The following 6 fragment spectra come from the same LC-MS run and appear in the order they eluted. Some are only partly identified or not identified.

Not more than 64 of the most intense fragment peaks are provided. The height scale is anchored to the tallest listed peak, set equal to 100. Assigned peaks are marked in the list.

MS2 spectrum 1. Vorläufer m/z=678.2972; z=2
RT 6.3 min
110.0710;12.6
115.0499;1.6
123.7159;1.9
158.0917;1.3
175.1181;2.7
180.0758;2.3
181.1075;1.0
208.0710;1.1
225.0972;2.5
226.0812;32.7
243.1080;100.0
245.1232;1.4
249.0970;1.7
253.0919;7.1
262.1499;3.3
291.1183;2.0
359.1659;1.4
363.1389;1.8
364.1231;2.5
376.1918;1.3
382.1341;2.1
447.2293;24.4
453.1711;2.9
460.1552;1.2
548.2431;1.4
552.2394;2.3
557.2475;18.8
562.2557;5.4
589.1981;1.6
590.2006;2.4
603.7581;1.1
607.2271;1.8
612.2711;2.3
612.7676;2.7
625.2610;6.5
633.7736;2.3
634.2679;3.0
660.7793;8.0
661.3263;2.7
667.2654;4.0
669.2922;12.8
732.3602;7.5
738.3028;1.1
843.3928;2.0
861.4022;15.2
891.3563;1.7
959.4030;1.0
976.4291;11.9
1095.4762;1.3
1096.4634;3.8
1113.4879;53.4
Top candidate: not identified

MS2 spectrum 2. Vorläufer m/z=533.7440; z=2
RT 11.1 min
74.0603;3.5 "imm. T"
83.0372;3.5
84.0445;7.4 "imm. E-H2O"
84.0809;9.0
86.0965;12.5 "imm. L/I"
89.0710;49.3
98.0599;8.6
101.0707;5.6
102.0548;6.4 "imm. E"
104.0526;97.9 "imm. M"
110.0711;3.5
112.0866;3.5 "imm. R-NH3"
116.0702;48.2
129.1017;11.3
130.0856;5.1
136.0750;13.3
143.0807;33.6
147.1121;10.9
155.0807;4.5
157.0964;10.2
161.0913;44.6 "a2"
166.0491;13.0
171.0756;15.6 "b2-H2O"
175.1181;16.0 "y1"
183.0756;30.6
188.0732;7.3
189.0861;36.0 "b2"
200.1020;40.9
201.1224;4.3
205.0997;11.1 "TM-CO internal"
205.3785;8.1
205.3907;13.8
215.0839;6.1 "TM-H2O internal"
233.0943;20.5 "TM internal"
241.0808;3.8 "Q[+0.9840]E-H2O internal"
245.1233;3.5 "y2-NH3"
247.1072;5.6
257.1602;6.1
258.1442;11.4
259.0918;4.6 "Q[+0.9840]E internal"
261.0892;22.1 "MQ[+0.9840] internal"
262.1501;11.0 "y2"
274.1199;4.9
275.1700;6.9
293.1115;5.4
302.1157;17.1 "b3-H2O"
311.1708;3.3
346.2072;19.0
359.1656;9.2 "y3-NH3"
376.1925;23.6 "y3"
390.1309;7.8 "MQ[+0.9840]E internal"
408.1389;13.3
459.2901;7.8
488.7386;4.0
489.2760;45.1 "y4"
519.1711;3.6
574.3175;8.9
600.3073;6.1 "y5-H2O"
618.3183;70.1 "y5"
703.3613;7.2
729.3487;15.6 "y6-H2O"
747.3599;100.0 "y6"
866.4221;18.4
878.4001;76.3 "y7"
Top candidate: STMQ[+0.9840]ELNSR, probability 0.99
Formula: C41H71N13O18S; Mass error: -2.5 ppm; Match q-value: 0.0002; Taxon: Homo sapiens; Stretches of unproven order: S1-T2

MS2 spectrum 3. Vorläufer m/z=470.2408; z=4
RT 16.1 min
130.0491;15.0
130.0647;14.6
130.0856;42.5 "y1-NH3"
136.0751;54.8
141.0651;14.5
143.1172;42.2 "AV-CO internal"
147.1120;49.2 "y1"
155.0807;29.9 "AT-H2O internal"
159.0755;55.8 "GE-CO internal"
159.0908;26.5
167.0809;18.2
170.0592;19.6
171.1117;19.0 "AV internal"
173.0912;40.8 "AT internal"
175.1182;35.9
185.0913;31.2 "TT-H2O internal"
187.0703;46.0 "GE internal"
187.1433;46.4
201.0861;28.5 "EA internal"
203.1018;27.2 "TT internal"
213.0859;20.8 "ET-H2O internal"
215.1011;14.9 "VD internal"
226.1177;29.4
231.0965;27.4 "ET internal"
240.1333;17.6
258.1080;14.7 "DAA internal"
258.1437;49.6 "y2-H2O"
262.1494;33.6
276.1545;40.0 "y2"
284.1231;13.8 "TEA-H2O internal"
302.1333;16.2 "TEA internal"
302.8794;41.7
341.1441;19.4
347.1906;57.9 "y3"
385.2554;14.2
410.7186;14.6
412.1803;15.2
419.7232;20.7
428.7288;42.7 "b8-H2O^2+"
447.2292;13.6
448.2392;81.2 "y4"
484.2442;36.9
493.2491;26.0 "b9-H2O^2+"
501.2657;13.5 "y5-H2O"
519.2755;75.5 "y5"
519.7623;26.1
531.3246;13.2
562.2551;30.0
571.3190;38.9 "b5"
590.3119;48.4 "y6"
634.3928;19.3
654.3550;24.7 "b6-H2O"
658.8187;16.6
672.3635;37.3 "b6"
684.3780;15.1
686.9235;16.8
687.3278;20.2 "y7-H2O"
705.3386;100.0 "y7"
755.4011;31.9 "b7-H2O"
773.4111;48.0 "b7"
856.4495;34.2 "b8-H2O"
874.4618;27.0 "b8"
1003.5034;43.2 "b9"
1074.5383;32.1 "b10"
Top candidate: [+42.0106]-TLKGETTTEAVDAATAEK, probability 0.90
Formula: C78H132N20O33; Mass error: +4.0 ppm; Taxon: Streptococcus sp.; Stretches of unproven order: T1-E5

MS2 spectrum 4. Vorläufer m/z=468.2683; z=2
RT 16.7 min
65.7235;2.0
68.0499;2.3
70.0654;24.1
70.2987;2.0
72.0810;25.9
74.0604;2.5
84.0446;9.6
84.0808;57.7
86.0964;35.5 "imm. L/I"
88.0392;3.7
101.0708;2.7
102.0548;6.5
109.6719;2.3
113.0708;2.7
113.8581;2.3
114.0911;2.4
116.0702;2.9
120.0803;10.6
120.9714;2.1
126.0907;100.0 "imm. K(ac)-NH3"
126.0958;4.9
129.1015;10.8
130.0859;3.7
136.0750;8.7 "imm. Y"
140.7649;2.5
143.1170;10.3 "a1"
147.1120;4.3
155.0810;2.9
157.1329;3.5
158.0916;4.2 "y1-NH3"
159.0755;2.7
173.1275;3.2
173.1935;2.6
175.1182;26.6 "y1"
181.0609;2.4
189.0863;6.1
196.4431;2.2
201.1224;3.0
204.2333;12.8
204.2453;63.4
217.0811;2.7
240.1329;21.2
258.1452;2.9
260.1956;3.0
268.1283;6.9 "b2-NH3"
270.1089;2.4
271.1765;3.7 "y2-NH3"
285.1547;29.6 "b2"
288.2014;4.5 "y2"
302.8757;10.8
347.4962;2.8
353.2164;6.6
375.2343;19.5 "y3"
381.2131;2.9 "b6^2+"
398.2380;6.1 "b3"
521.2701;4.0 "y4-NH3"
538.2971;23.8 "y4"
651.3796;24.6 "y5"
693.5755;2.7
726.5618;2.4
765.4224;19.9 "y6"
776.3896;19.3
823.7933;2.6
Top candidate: K[+42.0106]NIYSIR, probability 0.50 or [+42.0106]-KNIYSIR, probability 0.35
Localization is not certain.
Taxon: Staphylococcus aureus

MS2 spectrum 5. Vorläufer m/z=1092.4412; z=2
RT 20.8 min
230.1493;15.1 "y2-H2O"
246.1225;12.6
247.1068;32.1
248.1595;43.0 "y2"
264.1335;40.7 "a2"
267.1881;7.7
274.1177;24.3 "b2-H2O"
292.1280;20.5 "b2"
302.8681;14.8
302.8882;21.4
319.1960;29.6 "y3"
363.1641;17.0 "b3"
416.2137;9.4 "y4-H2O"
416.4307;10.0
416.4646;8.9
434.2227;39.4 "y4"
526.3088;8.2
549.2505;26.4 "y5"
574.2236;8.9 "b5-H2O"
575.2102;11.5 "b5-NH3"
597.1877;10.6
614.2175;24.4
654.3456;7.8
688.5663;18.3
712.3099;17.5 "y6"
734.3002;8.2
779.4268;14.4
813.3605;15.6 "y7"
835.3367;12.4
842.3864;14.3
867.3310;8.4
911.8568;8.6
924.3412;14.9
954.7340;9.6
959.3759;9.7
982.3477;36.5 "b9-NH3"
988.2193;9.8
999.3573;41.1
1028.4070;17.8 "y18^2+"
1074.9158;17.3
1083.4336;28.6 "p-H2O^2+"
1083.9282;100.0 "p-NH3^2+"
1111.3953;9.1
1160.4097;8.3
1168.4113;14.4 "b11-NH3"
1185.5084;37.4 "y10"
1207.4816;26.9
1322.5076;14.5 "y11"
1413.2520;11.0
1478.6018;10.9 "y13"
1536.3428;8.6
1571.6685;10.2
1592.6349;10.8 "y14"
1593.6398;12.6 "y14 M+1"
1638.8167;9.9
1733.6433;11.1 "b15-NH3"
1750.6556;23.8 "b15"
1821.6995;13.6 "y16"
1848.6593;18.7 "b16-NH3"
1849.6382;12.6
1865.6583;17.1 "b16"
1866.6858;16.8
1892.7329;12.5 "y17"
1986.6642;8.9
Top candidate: QYANDNGVDGEWTYDDATK plus a sodium ion in place of a proton (+21.982 Da), site not determined, probability 0.90
Taxon: Streptococcus sp.

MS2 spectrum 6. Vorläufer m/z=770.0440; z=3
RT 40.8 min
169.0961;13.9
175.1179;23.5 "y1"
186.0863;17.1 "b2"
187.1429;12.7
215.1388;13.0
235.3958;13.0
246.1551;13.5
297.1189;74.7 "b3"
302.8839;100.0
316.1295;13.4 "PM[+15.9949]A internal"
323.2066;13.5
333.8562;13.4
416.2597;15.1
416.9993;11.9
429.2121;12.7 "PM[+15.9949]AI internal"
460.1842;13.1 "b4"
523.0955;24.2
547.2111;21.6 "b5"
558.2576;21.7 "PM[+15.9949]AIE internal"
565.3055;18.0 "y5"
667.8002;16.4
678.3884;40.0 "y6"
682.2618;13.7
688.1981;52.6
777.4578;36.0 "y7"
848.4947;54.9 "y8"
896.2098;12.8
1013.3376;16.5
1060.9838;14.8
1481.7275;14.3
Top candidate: QGQ[-17.0265]YSPM[+15.9949]AIEEQVAVIYAGVR, probability 0.15 or QGQYSPM[+15.9949]AIEEQ[-17.0265]VAVIYAGVR, probability 0.10 or Q[-17.0265]GQYSPM[+15.9949]AIEEQVAVIYAGVR, probability 0.05
Localization is not certain.

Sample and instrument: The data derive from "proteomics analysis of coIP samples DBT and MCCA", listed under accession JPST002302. Source species: Mus musculus. Co-immunoprecipitation proteomics from mouse hearts to examine interaction partners of BCKDH complex component DBT and of MCCA in wild type versus mitolnc-deficient mice. Specific antibody pull-downs are compared with IgG control pull-downs, with three biological replicates per group, each analysed as several runs. Sample details: genotype: wild type; treatment: anti-DBT antibody pull-down. The peptides come from proteins digested with trypsin. Mass spectrometer: Q Exactive. Fragmentation method: HCD.